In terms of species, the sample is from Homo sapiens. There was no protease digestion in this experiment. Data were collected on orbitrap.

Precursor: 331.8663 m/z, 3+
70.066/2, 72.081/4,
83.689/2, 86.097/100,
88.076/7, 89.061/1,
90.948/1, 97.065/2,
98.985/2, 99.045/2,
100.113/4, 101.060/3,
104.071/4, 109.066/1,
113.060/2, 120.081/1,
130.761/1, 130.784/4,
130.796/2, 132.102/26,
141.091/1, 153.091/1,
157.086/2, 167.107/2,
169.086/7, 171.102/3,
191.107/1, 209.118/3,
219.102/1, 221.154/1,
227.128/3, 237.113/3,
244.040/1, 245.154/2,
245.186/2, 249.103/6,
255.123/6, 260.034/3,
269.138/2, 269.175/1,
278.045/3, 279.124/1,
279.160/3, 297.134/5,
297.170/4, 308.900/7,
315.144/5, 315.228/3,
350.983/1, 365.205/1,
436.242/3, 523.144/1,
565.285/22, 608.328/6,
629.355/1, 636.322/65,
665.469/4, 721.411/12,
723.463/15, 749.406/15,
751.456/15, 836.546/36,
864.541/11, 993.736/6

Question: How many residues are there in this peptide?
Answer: The peptide is 9 residues long.

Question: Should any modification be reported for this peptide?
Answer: Negative.

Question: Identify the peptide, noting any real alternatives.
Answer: RHAAEALLL, high, 99%

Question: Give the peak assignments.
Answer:
* 86.097 = imm. L/I
* 132.102 = y1
* 245.186 = y2
* 365.205 = b3
* 436.242 = b4
* 565.285 = b5
* 608.328 = a6
* 636.322 = b6
* 721.411 = a7
* 749.406 = b7